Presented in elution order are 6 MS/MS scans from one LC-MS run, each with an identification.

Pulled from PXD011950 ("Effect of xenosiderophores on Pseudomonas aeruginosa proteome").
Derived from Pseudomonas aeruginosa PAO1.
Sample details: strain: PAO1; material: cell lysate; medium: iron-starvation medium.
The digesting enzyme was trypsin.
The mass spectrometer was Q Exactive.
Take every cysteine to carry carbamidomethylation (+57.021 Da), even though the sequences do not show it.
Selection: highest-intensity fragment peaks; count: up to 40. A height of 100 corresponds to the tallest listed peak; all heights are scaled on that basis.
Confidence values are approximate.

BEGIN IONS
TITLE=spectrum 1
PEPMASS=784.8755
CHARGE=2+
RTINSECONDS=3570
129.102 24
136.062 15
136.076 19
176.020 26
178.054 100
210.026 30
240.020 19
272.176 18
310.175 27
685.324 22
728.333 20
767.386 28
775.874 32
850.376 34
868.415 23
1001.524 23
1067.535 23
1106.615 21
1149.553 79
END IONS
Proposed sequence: LSGDEAKDDVTQYK [very likely, 90%]
Chemical formula: C66H105N17O27; Precursor mass error: -0.1 ppm; Protein's organism: Pseudomonas aeruginosa; Stretches of unproven order: S2-E5, A6-K7, D8-Q12, Y13-K14
Assigned peaks: y2 310.175, y7 868.415, y9 1067.535, y13^2 728.333, y1-H2O 129.102, precursor-H2O^2 775.874, imm(Y) 136.076

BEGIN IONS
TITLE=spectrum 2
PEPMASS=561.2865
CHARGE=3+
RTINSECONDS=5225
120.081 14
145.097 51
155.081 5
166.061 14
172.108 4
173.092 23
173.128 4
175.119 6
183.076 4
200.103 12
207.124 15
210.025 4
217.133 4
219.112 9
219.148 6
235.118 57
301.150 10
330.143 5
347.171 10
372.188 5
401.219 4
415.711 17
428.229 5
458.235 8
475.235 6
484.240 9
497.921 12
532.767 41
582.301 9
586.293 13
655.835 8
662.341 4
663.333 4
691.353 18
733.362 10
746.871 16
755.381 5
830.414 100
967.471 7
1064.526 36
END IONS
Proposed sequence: TAQAFVPHPFGAPGER [near certain, 99%]
Chemical formula: C77H112N22O21; Precursor mass error: +0.3 ppm; Protein's organism: Pseudomonas aeruginosa; Stretches of unproven order: T1-A2, G11-A12, P13-E15
Assigned peaks: y1 175.119, y4 458.235, y6 586.293, y7 733.362, y8 830.414, y8^2 415.711, y9 967.471, y9^2 484.240, y10 1064.526, y10^2 532.767, y11^2 582.301, y12^2 655.835, y13^2 691.353, y14^2 755.381, b2 173.092, b3 301.150, b4 372.188, y9-H2O^2 475.235, y14-NH3^2 746.871, b2-H2O 155.081, a2 145.097, internal-AQ-CO 172.108, internal-AQ 200.103, internal-PH-CO 207.124, internal-AF 219.112, internal-PH 235.118, internal-QAF 347.171, imm(F) 120.081

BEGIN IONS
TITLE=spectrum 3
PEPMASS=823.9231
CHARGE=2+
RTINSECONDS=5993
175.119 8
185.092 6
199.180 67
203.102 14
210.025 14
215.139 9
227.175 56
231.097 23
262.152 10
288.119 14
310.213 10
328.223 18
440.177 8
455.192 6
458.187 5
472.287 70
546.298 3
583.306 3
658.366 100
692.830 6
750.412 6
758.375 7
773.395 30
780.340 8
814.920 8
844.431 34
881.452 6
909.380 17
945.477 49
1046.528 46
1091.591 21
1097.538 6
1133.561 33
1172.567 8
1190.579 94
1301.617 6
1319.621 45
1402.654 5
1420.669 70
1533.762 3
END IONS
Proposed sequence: ILTEGSTTADWPLSR [near certain, 99%]
Chemical formula: C72H115N19O25; Precursor mass error: +0.3 ppm; Protein's organism: Pseudomonas aeruginosa; Stretches of unproven order: P12-L13
Assigned peaks: y1 175.119, y2 262.152, y4 472.287, y5 658.366, y6 773.395, y7 844.431, y8 945.477, y9 1046.528, y10 1133.561, y11 1190.579, y12 1319.621, y13 1420.669, y14 1533.762, b2 227.175, b3 328.223, y11-H2O 1172.567, y12-H2O 1301.617, y13-H2O 1402.654, y14-H2O^2 758.375, b3-H2O 310.213, b6-H2O 583.306, a2 199.180, precursor-H2O^2 814.920, internal-TT-H2O 185.092, internal-TT 203.102, internal-LT 215.139, internal-TE 231.097, internal-TEG 288.119

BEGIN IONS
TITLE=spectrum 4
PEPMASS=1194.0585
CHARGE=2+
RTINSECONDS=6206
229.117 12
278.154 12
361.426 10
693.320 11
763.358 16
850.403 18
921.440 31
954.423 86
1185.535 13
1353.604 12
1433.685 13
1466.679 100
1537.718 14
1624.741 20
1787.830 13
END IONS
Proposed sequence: DLAGDKYSAPTSNLPSEFSEMK [very likely, 90%]
Chemical formula: C103H159N25O38S; Precursor mass error: +1.1 ppm; Protein's organism: Pseudomonas aeruginosa; Stretches of unproven order: D1-L2, A3-K6, P10-L14, P15-E20, M21-K22
Assigned peaks: y2 278.154, y8 954.423, y13 1466.679, y14 1537.718, y15 1624.741, y16 1787.830, b2 229.117, b7 763.358, b8 850.403, b9 921.440, b14 1433.685, precursor-NH3^2 1185.535

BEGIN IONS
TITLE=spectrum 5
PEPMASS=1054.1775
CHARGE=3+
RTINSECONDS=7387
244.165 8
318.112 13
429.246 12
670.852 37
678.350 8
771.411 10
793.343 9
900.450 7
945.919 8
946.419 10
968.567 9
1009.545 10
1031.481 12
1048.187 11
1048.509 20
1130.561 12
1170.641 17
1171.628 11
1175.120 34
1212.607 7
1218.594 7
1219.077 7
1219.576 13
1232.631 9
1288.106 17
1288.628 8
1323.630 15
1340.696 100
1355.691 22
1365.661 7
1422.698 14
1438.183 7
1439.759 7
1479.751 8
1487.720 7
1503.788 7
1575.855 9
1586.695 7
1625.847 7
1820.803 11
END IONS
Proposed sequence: GMEYSEDPEQIKQWVPLVMEGREPGQK [very likely, 90%]
Chemical formula: C138H214N36O45S2; Precursor mass error: +3.2 ppm; Protein's organism: Pseudomonas aeruginosa; Stretches of unproven order: G1-E3, Y4-E6, P8-Q13, P16-L17, G21-E23, P24-K27
Assigned peaks: y4 429.246, y7 771.411, y8 900.450, y9 1031.481, y10 1130.561, y12 1340.696, y12^2 670.852, y13 1439.759, y14 1625.847, y20^2 1175.120, y21^2 1232.631, b3 318.112, b15 1820.803, y22-NH3^2 1288.628, precursor-NH3^3 1048.509

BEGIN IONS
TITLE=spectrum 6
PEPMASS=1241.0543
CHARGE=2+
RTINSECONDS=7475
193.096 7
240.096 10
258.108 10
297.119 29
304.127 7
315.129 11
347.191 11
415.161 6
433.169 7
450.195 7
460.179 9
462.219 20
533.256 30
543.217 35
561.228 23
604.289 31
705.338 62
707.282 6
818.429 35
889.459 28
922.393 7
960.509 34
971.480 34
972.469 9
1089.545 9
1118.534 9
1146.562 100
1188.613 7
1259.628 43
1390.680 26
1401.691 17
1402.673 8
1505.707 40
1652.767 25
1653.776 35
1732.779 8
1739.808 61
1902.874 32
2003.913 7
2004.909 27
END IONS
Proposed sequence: EQGYTYSFDMLGEAALTAADAEK [very likely, 90%]
Chemical formula: C108H161N25O40S; Precursor mass error: -4.5 ppm; Protein's organism: Pseudomonas aeruginosa; Stretches of unproven order: E1-Q2, A21-K23
Assigned peaks: y3 347.191, y4 462.219, y5 533.256, y6 604.289, y7 705.338, y8 818.429, y9 889.459, y10 960.509, y11 1089.545, y12 1146.562, y13 1259.628, y14 1390.680, y15 1505.707, y16 1652.767, y17 1739.808, y18 1902.874, y19 2003.913, b2 258.108, b3 315.129, b2-H2O 240.096, b3-H2O 297.119, b4-H2O 460.179, b5-H2O 561.228, internal-QGYT 450.195, y16+i 1653.776